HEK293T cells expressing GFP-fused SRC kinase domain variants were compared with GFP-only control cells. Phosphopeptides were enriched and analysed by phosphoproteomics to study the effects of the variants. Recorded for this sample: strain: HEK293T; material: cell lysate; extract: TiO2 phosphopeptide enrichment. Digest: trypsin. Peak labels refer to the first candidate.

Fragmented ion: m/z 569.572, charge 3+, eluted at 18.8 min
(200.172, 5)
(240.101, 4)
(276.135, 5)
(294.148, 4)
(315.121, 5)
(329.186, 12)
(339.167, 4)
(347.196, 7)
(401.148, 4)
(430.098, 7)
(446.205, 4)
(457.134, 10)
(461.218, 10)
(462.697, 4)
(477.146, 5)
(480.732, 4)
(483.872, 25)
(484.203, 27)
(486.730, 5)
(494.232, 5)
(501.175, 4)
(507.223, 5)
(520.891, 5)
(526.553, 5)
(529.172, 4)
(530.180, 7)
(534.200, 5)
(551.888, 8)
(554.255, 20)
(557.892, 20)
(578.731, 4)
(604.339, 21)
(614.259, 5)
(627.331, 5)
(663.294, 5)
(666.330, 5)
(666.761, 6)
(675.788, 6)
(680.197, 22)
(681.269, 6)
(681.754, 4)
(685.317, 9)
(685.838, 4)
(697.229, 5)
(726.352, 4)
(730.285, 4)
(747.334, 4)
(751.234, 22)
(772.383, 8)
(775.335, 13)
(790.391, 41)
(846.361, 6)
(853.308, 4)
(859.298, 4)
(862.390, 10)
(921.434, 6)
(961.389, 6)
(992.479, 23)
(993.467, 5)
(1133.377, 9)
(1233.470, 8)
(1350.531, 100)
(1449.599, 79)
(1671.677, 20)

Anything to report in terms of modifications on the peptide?
Yes. Present: phosphorylation on Y4.

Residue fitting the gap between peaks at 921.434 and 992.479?
The gap comes to 71.045. The residue that fits is alanine (A), residue mass 71.037.

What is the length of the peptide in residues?
Residues: 14.

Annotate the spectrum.
347.20 (y3 +EAK), 604.34 (y5 +KE), 790.39 (y7 +GE), 921.43 (y8 +M), 461.22 (y8²⁺), 992.48 (y9 +A), 554.26 (y10²⁺ +D), 1350.53 (y11 +Y(+79.97)), 1449.60 (y12 +V), 483.87 (y12³⁺), 772.38 (y7-H2O), 666.76 (y11-H2O²⁺), 240.10 (b2-H2O), 339.17 (b3-H2O), 697.23 (b5-H2O), 329.19 (a3), 446.21 (internal MGEK), 529.17 (internal VY(+79.97)DA), 484.20 (y12³⁺ isotope)

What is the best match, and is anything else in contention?
1. EQVY(+79.97)DAMGEKEEAK: 0.99